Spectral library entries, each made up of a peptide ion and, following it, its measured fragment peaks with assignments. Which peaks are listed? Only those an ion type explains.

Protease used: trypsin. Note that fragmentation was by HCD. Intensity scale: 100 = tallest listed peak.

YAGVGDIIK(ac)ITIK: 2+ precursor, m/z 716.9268
126.09(18) = immonium K(ac)-NH3
129.10(50) = y1-H2O
130.09(8) = y1-NH3
136.08(100) = immonium Y
143.12(9) = immonium K(ac)
147.11(20) = y1
157.10(10) = internal-GV
187.14(5) = internal-IT-CO
201.12(12) = internal-DI-CO
207.11(56) = a2
215.14(6) = internal-IT
228.13(7) = internal-AGV
229.12(7) = internal-DI
235.11(59) = b2
256.20(5) = internal-IK(ac)-CO
260.20(7) = y2
284.20(13) = internal-IK(ac)
286.14(8) = internal-GDI
292.13(59) = b3
329.15(9) = internal-GVGD
361.24(18) = y3
363.20(34) = a4
367.23(7) = internal-K(ac)IT-H2O
385.24(5) = internal-K(ac)IT
391.20(14) = b4
397.28(7) = internal-IIK(ac)
399.22(6) = internal-GDII
474.33(11) = y4
644.43(23) = y5
676.33(5) = b7
757.52(28) = y6
870.60(11) = y7
985.64(10) = y8
1042.65(59) = y9
1198.74(17) = y11
How sure: probable, 90%